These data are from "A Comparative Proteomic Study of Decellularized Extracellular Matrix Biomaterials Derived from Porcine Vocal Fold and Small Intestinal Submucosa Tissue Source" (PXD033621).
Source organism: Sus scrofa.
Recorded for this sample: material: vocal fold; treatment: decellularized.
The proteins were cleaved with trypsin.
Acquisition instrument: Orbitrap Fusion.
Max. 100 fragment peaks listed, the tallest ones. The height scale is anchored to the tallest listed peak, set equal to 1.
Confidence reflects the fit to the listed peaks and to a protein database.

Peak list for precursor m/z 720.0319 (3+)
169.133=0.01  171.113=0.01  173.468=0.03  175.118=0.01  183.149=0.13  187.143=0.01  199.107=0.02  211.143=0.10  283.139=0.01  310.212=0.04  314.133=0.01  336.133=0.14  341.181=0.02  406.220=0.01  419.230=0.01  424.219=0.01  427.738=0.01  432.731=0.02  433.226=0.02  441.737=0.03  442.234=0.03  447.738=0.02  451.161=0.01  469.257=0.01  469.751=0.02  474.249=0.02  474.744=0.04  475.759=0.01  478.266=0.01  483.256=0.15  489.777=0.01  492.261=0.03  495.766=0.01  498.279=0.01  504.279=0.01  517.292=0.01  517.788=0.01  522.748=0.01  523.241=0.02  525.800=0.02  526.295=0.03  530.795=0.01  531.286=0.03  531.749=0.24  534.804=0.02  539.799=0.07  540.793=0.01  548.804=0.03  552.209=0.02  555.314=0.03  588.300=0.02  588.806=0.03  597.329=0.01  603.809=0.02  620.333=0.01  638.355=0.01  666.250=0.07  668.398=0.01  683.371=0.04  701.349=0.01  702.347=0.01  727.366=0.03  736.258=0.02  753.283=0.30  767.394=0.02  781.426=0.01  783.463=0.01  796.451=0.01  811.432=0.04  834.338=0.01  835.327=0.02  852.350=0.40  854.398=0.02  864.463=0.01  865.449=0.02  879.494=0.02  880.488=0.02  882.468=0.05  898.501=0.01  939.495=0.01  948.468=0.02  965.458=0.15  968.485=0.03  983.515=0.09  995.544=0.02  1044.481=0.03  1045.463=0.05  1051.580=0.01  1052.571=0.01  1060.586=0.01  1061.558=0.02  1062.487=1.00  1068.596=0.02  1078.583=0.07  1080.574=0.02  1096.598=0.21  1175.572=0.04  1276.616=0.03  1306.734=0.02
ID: TPDKLQQATLPIVSNTDC[Carboxymethyl]R (0.99)
Modified residues: carboxymethylation on C18; Formula: C90H152N26O33S; Share of listed intensity explained: 78%; Bond coverage: 17 of 18; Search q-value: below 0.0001; Observed mass: 2157.074 Da
Interpreted peaks:
175.118,y1
336.133,y2
451.161,y3
552.209,y4
666.250,y5
753.283,y6
852.350,y7
1062.487,y9
531.749,y9++
1175.572,y10
1276.616,y11
199.107,b2
314.133,b3
442.234,b4
555.314,b5
683.371,b6
811.432,b7
406.220,b7++
882.468,b8
441.737,b8++
983.515,b9
492.261,b9++
1096.598,b10
548.804,b10++
597.329,b11++
1306.734,b12
736.258,y6-NH3
834.338,y7-H2O
835.327,y7-NH3
1044.481,y9-H2O
1045.463,y9-NH3
424.219,b4-H2O
864.463,b8-H2O
865.449,b8-NH3
432.731,b8-H2O++
433.226,b8-NH3++
483.256,b9-H2O++
1078.583,b10-H2O
539.799,b10-H2O++
171.113,a2
183.149,internal LP-CO
211.143,internal LP
310.212,internal PIV
341.181,internal PDK